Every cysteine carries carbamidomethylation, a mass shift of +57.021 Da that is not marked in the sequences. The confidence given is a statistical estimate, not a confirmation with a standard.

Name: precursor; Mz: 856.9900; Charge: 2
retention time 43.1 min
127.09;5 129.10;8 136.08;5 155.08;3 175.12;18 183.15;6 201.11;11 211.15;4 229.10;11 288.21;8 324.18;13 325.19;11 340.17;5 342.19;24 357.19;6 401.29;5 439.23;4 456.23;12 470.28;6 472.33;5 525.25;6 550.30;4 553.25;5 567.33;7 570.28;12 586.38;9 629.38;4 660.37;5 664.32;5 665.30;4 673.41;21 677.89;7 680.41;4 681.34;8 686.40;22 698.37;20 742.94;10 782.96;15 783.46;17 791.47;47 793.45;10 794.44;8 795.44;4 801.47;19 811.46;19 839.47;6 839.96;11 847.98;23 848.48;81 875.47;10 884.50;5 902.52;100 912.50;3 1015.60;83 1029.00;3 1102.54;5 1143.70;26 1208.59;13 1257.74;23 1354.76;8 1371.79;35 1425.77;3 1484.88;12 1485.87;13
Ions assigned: 175.12 (y1 +R), 288.21 (y2 +L), 401.29 (y3 +I), 472.33 (y4 +A), 586.38 (y5 +N), 673.41 (y6 +S), 801.47 (y7 +Q), 902.52 (y8 +T), 1015.60 (y9 +I), 1143.70 (y10 +K), 1257.74 (y11 +N), 629.38 (y11++), 783.46 (y7-H2O), 884.50 (y8-H2O), 794.44 (b7-NH3), 847.98 (parent-H2O++), 848.48 (parent-NH3++)
Proposed sequence: [Acetyl]-LDGKNKITQSNAILR
Match probability: 0.95
Modified residues: acetylation on the N-terminus | Molecular formula: C73H129N23O24 | Monoisotopic mass: 1711.9581 Da | Precursor error: +4.3 ppm | Bond coverage: 11 of 14 | Protein match: Glutathione S-transferase Mu 3 (GSTM3, P21266) | Protein positions: 68-82 | Stretches of unproven order: L1-K4

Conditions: The sample comes from Homo sapiens. The fragments were produced by HCD.